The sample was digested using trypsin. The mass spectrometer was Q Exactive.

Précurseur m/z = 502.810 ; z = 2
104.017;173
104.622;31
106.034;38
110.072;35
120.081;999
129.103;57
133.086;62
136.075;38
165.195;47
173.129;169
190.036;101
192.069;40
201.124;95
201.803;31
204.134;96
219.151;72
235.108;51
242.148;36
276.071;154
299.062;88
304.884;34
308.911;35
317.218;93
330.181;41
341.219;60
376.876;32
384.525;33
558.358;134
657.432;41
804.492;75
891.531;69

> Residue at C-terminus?
K, lysine.

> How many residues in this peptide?
Peptide length = 10 residues.

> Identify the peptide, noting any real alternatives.
LSFVAGLIGK
P(correct): 99%

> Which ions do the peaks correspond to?
imm. F 120.081 | a_2 173.129 | y_6 558.358 | y_2 204.134 | b_2 201.124 | y_3 317.218 | y_8 804.492 | y_9 891.531 | internal-VAGL 341.219 | y_1-H2O 129.103 | internal-SF 235.108 | b_3-H2O 330.181 | y_7 657.432 | internal-AGL 242.148

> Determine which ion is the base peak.
The peak at m/z 120.081 is the ion imm. F, which here means the immonium ion of phenylalanine.